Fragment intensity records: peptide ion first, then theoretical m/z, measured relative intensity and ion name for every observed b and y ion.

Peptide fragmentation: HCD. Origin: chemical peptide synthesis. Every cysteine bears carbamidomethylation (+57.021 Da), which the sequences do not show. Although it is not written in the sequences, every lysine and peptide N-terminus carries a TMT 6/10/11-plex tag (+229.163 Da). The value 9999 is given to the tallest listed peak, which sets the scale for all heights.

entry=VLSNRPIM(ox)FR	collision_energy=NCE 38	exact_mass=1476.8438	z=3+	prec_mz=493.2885
#peak_mz	rel_int	assignment
175.119	6576	y1
322.187	2054	y2
329.239	5888	b1
340.183	1096	y5 2+
400.253	9999	b5 2+
442.323	6850	b2
448.779	822	b6 2+
469.223	822	y3
505.321	5068	b7 2+
529.355	4245	b3
575.313	548	y9 2+
578.839	1233	b8 2+
582.307	685	y4
643.398	2602	b4
652.373	685	b9 2+
679.360	2192	y5

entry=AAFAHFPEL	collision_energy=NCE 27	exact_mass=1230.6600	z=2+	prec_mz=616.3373
#peak_mz	rel_int	assignment
261.145	300	y2
358.197	9999	y3
364.208	4499	b5 2+
372.244	100	b2
437.742	3000	b6 2+
486.269	400	b7 2+
505.266	1400	y4
519.313	300	b3
550.790	1800	b8 2+
590.350	1500	b4
642.325	100	y5
727.409	2600	b5
874.477	3601	b6

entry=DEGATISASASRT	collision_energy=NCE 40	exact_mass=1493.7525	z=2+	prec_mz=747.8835
#peak_mz	rel_int	assignment
276.167	588	y2
345.197	9115	b1
363.199	882	y3
474.240	3969	b2
521.268	1030	y5
531.261	2793	b3
592.305	882	y6
602.298	5585	b4
679.337	2353	y7
688.354	1911	b12 2+
703.346	9999	b5
792.421	1323	y8
816.430	3530	b6
893.469	735	y9
903.462	2793	b7
964.506	735	y10
974.499	1765	b8
1021.527	2646	y11
1061.531	1323	b9
1132.568	882	b10
1150.570	3969	y12

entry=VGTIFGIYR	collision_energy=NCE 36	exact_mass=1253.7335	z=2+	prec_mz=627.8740
#peak_mz	rel_int	assignment
175.119	5200	y1
329.239	2199	b1
338.182	700	y2
386.260	700	b2
451.266	200	y3
487.308	2400	b3
508.288	900	y4
600.392	4199	b4
655.356	1300	y5
747.460	2099	b5
768.440	1000	y6
804.482	9999	b6
869.488	900	y7
917.566	3899	b7
926.509	7402	y8
1080.629	1700	b8

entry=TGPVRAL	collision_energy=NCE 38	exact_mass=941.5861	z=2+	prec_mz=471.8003
#peak_mz	rel_int	assignment
132.102	4699	y1
203.139	2300	y2
331.218	2300	b1
359.240	700	y3
370.734	8100	b5 2+
388.239	9999	b2
406.253	1700	b6 2+
458.309	500	y4
485.292	800	b3
555.361	1500	y5
584.361	5097	b4
612.383	3899	y6
740.462	300	b5

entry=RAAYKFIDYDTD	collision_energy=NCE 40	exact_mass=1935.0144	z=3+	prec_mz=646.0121
#peak_mz	rel_int	assignment
134.045	2222	y1
193.639	1111	b1 2+
235.092	5000	y2
264.676	278	b3 2+
386.271	1388	b1
524.837	3332	b5 2+
528.346	278	b3
598.371	4722	b6 2+
654.913	1944	b7 2+
691.409	1388	b4
712.427	9999	b8 2+
793.958	555	b9 2+
851.472	3332	b10 2+

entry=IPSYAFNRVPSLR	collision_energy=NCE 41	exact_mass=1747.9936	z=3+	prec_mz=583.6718
#peak_mz	rel_int	assignment
175.119	9999	y1
236.648	400	y4 2+
288.203	900	y2
343.254	8300	b1
364.232	300	y6 2+
375.235	600	y3
421.254	300	y7 2+
440.307	200	b2
472.288	6098	y4
494.788	200	y8 2+
527.339	3100	b3
530.307	300	y9 2+
571.356	2400	y5
589.830	2099	b8 2+
611.838	400	y10 2+
639.364	300	b9 2+
655.354	600	y11 2+
690.402	2600	b4
703.881	9398	y12 2+
731.406	1300	b11 2+
761.440	2600	b5
787.948	500	b12 2+
908.508	600	b6

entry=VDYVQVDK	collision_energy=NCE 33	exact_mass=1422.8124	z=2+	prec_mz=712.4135
#peak_mz	rel_int	assignment
329.239	2900	b1
376.276	9999	y1
444.266	7499	b2
491.303	2199	y2
590.371	1100	y3
607.329	2199	b3
706.397	3401	b4
718.430	2800	y4
817.498	1300	y5
834.456	2500	b5
933.524	1000	b6
980.561	2300	y6
1048.551	3401	b7
1095.588	1700	y7